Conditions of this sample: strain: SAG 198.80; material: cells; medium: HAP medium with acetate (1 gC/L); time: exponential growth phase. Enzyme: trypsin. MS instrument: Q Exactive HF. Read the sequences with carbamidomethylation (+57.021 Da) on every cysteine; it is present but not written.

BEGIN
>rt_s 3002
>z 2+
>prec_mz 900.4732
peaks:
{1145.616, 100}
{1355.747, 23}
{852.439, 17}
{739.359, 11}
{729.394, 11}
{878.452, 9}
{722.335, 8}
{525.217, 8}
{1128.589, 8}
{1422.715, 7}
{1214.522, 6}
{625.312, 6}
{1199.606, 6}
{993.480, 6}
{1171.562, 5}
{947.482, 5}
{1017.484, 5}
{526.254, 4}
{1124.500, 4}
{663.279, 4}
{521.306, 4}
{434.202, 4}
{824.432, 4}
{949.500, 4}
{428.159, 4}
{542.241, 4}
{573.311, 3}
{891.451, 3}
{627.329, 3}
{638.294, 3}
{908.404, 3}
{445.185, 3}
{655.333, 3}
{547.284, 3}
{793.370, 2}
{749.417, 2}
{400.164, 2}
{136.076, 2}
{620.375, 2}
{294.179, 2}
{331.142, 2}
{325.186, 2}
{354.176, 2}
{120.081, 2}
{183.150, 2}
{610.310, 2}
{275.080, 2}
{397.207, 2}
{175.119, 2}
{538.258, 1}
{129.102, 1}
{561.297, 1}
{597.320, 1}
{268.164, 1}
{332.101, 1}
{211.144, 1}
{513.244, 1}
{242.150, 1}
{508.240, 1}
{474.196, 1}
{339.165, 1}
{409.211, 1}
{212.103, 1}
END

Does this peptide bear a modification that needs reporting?
No, nothing to report.

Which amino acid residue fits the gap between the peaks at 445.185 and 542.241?
Observed 97.056, residue mass 97.053, matched to proline (P).

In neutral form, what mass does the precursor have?
Taking the proton mass 1.00728 off the m/z and then multiplying by 2 gives 1798.932 Da.

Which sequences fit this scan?
LGCNPIPGIEEVNIFK
Match confidence: 99%

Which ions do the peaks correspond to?
120.081: Imm-F, 129.102: y1-H2O, 183.150: int(PI-CO), 211.144: int(PI), 212.103: int(NP), 268.164: int(IPG), 275.080: int(CN), 294.179: y2, 325.186: int(NPI), 331.142: b3, 332.101: int(GCN), 397.207: int(PGIE), 428.159: b4-NH3, 445.185: b4, 521.306: y4, 542.241: b5, 573.311: y10++, 620.375: y5, 638.294: b6-NH3, 749.417: y6, 878.452: y7, 1128.589: y10-NH3, 1145.616: y10, 1355.747: y12

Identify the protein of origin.
Nascent polypeptide-associated complex subunit beta (PPAR00522_LOCUS12989, A0A6U0WIK2, Polytomella parva), residues 46 to 61.